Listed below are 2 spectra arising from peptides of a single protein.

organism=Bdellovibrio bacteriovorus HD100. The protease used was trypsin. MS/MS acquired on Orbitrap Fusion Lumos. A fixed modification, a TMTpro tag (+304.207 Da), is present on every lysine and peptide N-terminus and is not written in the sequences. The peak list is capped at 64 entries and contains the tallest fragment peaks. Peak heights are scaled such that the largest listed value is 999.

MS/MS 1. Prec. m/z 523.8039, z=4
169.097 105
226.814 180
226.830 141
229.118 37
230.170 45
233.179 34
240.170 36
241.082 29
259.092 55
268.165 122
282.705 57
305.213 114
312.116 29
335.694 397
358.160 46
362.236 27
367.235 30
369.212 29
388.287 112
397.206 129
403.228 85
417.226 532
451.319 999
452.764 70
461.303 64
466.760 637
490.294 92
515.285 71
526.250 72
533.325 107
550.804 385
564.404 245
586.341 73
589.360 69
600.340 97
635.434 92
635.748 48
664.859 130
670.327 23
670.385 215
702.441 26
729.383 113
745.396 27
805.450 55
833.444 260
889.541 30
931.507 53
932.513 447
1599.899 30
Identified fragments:
  451.319 y1
  564.404 y2
  282.705 y2++
  635.434 y3
  533.325 b2
  670.385 b3
  335.694 b3++
  833.444 b4
  417.226 b4++
  932.513 b5
  466.760 b5++
  515.285 b6++
  550.804 b7++
  600.340 b8++
  664.859 b9++
  729.383 b10++
  805.450 a4
  169.097 PA internal
  229.118 VE internal
  241.082 EE-H2O internal
  259.092 EE internal
  268.165 VPA internal
  358.160 VEE internal
  367.235 VPAV internal
  397.206 PAVE internal
  526.250 PAVEE internal
  305.213 whole tag
Top candidate: VEHYVPAVEEAIK - firm, 99%

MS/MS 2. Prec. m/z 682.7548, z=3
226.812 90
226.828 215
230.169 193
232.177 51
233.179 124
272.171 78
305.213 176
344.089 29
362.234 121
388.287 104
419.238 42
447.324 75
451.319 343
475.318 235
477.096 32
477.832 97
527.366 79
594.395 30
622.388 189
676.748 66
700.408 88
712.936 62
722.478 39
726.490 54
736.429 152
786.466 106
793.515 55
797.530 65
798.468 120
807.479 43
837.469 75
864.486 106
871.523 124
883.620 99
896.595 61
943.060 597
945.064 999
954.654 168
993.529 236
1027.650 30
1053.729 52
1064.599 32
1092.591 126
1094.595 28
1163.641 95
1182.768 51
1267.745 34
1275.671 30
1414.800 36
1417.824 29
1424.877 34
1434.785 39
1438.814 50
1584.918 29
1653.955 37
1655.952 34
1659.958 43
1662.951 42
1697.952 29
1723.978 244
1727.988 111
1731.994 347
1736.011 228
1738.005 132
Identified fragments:
  451.319 y1
  883.620 y2
  954.654 y3
  477.832 y3++
  1053.729 y4
  527.366 y4++
  1182.768 y5
  1424.877 y7
  712.936 y7++
  786.466 y8++
  362.234 b1
  475.318 b2
  622.388 b3
  736.429 b4
  864.486 b5
  993.529 b6
  1092.591 b7
  1163.641 b8
  798.468 b9++
  447.324 a2
  594.395 a3
  1064.599 a7
  676.748 parent-H2O+++
  305.213 whole tag
Top candidate: GLFNQEVAKK - firm, 99%

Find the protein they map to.
Peptidyl-dipeptidase (dcp, Q6MII6).

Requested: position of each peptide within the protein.
VEHYVPAVEEAIK (25-37), GLFNQEVAKK (632-641).

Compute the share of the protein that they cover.
Covered residues: 23/679 (3%).